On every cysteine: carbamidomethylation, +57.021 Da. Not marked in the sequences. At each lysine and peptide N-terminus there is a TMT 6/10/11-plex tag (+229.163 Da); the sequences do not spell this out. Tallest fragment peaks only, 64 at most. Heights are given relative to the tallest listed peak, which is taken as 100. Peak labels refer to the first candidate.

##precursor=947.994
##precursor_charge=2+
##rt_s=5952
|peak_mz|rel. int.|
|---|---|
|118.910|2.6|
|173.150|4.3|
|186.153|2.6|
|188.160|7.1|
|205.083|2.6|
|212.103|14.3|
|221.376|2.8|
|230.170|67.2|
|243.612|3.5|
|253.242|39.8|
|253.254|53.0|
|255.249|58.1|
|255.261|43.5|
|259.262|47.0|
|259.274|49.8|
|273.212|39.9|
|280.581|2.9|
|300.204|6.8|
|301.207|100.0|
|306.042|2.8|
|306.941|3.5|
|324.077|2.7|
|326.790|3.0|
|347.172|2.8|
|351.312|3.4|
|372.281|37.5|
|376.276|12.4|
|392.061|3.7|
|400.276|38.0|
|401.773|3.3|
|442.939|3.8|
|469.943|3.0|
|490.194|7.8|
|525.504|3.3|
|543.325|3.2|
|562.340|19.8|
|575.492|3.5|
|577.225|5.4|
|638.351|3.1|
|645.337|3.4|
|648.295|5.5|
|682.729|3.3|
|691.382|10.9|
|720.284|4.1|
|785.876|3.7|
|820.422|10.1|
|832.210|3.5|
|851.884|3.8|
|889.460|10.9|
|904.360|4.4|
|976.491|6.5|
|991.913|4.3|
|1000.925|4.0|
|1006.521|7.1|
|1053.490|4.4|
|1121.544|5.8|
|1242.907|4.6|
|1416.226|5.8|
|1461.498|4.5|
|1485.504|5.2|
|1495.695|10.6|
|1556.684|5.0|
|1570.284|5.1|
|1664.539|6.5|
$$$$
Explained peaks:
- y1 +K, 376.28
- y3 +GE, 562.34
- y4 +E, 691.38
- y5 +E, 820.42
- y7 +SV, 1006.52
- y8 +D, 1121.54
- b1 +A, 301.21
- b2 +V, 400.28
- b6, 889.46
- b7 +S, 976.49
- a1, 273.21
- a2, 372.28
- internal PNYD, 490.19
- internal PNYDS, 577.23
- intact tag, 230.17
What it could be:
- AVPNYDSVEEGEK - 99%
Modifications: only the fixed ones | Molecular formula: C77[13C]8H133N17[15N]2O29 | Theoretical neutral mass: 1893.9726 Da | Intensity explained: 44% | Backbone bonds with an ion: 9 of 12 | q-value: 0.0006 | Organism: Mytilus galloprovincialis | Precursor neutral mass: 1893.973 Da

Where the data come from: Material from Mytilus galloprovincialis was analysed. Sample conditions: material: oocytes; multiplexed conditions: seawater control, DMSO 1.5 M, ethylene glycol 1.5 M, each cryoprotectant with flash freezing or monitored slow freezing; fraction: 2. Peptides were generated by digestion with trypsin. The measurements were made on LTQ Orbitrap Elite.